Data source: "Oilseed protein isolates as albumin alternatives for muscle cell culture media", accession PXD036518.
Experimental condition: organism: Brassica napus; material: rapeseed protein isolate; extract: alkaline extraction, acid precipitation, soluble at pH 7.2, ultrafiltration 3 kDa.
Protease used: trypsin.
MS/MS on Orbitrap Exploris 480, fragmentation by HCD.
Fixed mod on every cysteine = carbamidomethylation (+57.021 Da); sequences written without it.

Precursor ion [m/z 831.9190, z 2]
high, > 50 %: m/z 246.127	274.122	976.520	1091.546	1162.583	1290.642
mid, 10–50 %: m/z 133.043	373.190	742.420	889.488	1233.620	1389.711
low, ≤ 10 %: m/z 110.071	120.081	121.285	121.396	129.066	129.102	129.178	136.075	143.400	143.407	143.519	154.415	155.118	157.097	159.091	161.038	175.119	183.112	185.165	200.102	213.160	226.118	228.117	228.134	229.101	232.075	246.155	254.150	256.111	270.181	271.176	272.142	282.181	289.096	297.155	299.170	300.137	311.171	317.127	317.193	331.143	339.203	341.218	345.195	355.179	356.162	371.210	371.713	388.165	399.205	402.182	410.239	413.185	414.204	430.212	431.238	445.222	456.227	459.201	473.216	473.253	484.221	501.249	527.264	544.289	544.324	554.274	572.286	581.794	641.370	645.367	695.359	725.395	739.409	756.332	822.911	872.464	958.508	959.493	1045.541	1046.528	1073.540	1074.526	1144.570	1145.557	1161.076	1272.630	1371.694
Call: CLVGAAN(+0.98)SFPTLNAAR - confident
Precursor mass error: +2.3 ppm
Bonds covered: 14 of 15
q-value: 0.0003
Observed mass: 1661.823 Da
Matched peaks: y(1) +R at 175.119, y(2) +A at 246.155, y(3) +A at 317.193, y(4) +N at 431.238, y(5) +L at 544.324, y(6) +T at 645.367, y(7) +P at 742.420, y(8) +F at 889.488, y(9) +S at 976.520, y(10) +N(+0.98) at 1091.546, y(11) +A at 1162.583, y(11)^2+ at 581.794, y(12) +A at 1233.620, y(13) +G at 1290.642, y(14) +V at 1389.711, y(14)^2+ at 695.359, b(2) +CL at 274.122, b(3) +V at 373.190, b(4) +G at 430.212, b(5) +A at 501.249, b(6) +A at 572.286, y(7)-NH3 at 725.395, y(8)-NH3 at 872.464, y(9)-H2O at 958.508, y(9)-NH3 at 959.493, y(10)-H2O at 1073.540, y(10)-NH3 at 1074.526, y(11)-H2O at 1144.570, y(11)-NH3 at 1145.557, y(13)-H2O at 1272.630, y(14)-H2O at 1371.694, b(2)-H2O at 256.111, b(3)-H2O at 355.179, b(6)-H2O at 554.274, b(8)-H2O at 756.332, a(1) at 133.043, a(2) at 246.127, a(3) at 345.195, a(5) at 473.253, a(6) at 544.289, precursor-H2O^2+ at 822.911, internal-GA at 129.066, internal-VG-CO at 129.102, internal-VG at 157.097, internal-LV-CO at 185.165, internal-GAA at 200.102, internal-LV at 213.160, internal-LN at 228.134, internal-LVG at 270.181, internal-LNA at 299.170, internal-LVGA at 341.218, imm(F) at 120.081